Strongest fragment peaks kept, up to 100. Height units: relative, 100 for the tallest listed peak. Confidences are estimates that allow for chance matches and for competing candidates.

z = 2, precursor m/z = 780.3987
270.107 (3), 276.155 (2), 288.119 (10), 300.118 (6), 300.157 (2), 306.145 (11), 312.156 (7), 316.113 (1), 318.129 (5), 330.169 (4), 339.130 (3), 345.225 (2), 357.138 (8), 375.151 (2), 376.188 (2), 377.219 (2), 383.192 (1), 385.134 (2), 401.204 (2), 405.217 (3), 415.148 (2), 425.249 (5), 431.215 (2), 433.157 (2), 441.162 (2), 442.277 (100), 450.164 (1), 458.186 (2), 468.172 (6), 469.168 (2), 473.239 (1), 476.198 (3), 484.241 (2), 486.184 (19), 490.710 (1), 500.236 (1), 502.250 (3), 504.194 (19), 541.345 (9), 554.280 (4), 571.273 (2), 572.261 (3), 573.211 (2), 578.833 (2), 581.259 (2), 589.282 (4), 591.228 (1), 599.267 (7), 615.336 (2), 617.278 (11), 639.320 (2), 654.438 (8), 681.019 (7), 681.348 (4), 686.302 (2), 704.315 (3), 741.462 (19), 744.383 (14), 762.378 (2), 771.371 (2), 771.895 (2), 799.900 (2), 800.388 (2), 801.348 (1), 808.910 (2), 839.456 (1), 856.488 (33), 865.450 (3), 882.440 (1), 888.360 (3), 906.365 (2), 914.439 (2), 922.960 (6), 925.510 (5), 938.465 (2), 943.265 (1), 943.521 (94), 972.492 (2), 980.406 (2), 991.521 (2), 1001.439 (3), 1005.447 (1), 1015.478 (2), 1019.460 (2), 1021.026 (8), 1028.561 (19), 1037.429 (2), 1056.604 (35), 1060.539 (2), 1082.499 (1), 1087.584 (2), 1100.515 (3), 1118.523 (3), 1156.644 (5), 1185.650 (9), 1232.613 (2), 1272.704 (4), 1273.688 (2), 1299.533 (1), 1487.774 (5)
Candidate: ADTSEISN(deam)SLVPLGR (very high, 99%)
Chemical formula: C65H110N18O26; Calculated monoisotopic mass: 1558.7839 Da; Precursor error: -0.7 ppm; Share of listed intensity explained: 69%; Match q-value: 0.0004; Source protein: TPR domain protein (MXAN_2435, Q1D9L8); Position in protein: 9-23; Protein's organism: Myxococcus xanthus
Assignments: 442.277 -> y(4), 943.521 -> y(9), 1056.604 -> y(10), 856.488 -> y(8), 741.462 -> y(7), 486.184 -> b(5)-H2O, 504.194 -> b(5), 617.278 -> b(6), 288.119 -> b(3), 1185.650 -> y(11), 541.345 -> y(5), 357.138 -> b(4)-H2O, 599.267 -> b(6)-H2O, 312.156 -> int(SEI-H2O), 300.118 -> int(TSE-H2O), 425.249 -> y(4)-NH3, 925.510 -> y(9)-H2O, 318.129 -> int(TSE), 330.169 -> int(SEI), 589.282 -> a(6), 1118.523 -> b(11), 270.107 -> b(3)-H2O, 1100.515 -> b(11)-H2O, 888.360 -> b(9)-H2O, 476.198 -> a(5), 1001.439 -> b(10)-H2O, 704.315 -> b(7), 375.151 -> b(4), 431.215 -> int(TSEI), 433.157 -> int(DTSE), 686.302 -> b(7)-H2O, 345.225 -> y(3), 906.365 -> b(9), 1019.460 -> b(10), 839.456 -> y(8)-NH3

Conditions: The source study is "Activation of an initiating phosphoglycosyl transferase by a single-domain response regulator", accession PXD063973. The origin of the sample is Myxococcus xanthus DK 1622. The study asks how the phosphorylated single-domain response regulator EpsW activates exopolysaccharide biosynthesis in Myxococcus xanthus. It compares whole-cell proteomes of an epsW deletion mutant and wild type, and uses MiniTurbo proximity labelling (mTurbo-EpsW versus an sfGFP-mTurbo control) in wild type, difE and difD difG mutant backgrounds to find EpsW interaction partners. Conditions of this sample: strain: DK1622 background; material: cells. Proteins were cut into peptides with trypsin. The mass spectrometer used was Orbitrap Exploris 480, with HCD as the fragmentation method.